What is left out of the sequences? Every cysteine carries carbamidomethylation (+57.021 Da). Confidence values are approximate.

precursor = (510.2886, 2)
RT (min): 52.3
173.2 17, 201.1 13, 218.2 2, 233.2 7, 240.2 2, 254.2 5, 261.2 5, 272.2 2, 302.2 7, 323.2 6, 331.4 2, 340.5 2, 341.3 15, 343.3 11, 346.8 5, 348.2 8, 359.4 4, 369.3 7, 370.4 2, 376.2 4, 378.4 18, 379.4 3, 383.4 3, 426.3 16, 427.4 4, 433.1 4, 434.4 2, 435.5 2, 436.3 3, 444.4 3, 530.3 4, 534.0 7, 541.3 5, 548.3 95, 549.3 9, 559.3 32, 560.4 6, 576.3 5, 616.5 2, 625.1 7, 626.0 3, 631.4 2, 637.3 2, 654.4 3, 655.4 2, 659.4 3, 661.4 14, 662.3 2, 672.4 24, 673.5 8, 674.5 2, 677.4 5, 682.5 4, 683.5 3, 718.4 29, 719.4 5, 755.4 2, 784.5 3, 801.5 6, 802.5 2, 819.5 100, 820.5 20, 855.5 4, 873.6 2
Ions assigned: [(218.2, "y2"), (548.3, "y6"), (661.4, "y7"), (718.4, "y8"), (819.5, "y9"), (201.1, "b2"), (302.2, "b3"), (873.6, "b10"), (272.2, "y3-NH3"), (530.3, "y6-H2O"), (801.5, "y9-H2O"), (341.3, "b4-H2O"), (784.5, "b9-H2O"), (855.5, "b10-H2O"), (173.2, "a2"), (549.3, "y6 13C"), (662.3, "y7 13C"), (719.4, "y8 13C"), (820.5, "y9 13C")]
Top candidate: SLTGIGTTAAK, high
Modifications: none
Molecular formula: C43H78N12O16
Theoretical neutral mass: 1018.5659 Da
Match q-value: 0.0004
Species: Bdellovibrio bacteriovorus
Order not fixed by the main ion series: S1-L2, G6-A9

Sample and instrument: Experimental condition: organism: Bdellovibrio bacteriovorus; material: cells; extract: sucrose gradient top fraction (soluble cytosolic proteins); method: LTQ Orbitrap Velos, CID, 120 min stepped gradient. Digestion enzyme: trypsin. Fragmentation was done with CID. MS2 resolution: low (0.5 m/z tolerance).